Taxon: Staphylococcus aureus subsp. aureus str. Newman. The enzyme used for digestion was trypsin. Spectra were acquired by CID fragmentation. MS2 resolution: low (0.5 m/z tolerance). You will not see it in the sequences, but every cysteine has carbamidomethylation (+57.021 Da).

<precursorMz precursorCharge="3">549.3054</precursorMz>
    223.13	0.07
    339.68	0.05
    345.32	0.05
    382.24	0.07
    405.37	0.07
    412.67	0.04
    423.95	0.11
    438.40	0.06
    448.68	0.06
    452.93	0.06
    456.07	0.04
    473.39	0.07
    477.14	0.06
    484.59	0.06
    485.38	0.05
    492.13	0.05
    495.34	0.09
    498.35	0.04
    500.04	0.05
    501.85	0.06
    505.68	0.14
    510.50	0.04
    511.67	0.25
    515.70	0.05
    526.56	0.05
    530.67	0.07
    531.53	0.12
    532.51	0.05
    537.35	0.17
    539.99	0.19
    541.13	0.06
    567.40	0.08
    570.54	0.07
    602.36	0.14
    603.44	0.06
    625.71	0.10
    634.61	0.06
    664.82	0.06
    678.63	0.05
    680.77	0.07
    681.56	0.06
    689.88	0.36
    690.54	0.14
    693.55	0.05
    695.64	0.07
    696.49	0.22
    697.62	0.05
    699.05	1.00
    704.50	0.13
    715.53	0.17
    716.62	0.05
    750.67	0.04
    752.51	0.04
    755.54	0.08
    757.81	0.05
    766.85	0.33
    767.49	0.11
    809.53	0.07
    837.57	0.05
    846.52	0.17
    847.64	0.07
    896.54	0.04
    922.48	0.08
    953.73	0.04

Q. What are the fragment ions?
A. y3 (438.40) | y4 (567.40) | y5 (696.49) | y6 (809.53) | y6²⁺ (405.37) | y7 (896.54) | y9²⁺ (570.54) | y10²⁺ (634.61) | y11²⁺ (699.05) | y12²⁺ (766.85) | y12³⁺ (511.67) | b5 (693.55) | b7 (837.57) | y11-H2O²⁺ (689.88) | b9-H2O²⁺ (531.53) | y5 13C (697.62)

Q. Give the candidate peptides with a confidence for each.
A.
  IK[+8.0142]EQWGSLEEFK[+8.0142]K[+8.0142] - near certain, 99%

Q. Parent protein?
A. Superoxide dismutase [Mn/Fe] 1 (sodA, P0A0J1), residues 102 to 114.

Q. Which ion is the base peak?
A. The ion y11²⁺ gives the peak at m/z 699.05; it corresponds to the last 11 residues (EQWGSLEEFKK), charge 2+.